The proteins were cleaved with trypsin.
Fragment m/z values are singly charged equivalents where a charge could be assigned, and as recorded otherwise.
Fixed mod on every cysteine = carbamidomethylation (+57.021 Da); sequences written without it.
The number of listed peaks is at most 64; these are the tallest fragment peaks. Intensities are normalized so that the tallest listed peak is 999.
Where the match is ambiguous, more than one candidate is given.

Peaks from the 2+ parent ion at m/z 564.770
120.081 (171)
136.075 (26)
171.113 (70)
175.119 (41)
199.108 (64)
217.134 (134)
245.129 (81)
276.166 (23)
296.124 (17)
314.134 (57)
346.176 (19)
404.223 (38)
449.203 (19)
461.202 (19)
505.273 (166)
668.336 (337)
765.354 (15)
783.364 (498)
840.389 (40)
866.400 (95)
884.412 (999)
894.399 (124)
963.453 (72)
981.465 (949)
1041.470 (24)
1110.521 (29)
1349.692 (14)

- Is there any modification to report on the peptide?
  No.

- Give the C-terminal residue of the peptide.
  R, arginine.

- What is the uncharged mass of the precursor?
  With 1.00728 as the proton mass, (m/z − 1.00728) × 2 = 1127.525 Da.

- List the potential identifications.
  1. FPTDYTQTR 0.99

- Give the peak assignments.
  175.119 (y1) | 276.166 (y2) | 404.223 (y3) | 505.273 (y4) | 668.336 (y5) | 783.364 (y6) | 884.412 (y7) | 981.465 (y8) | 245.129 (b2) | 346.176 (b3) | 461.202 (b4) | 765.354 (y6-H2O) | 866.400 (y7-H2O) | 963.453 (y8-H2O) | 217.134 (a2) | 171.113 (int. PT-CO) | 199.108 (int. PT) | 296.124 (int. PTD-H2O) | 314.134 (int. PTD) | 120.081 (imm. F) | 136.075 (imm. Y)

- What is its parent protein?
  Signal peptidase complex subunit 3 (LOC118263785, A0A9R0E8R9, Spodoptera frugiperda), residues 331 to 339; the same sequence is also encoded elsewhere (other genes: 2).

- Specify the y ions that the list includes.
  y1, y2, y3, y4, y5, y6, y7 and y8.

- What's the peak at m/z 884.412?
  The peak at m/z 884.412 is assigned to y7, which represents the last 7 residues (TDYTQTR), charge 1+.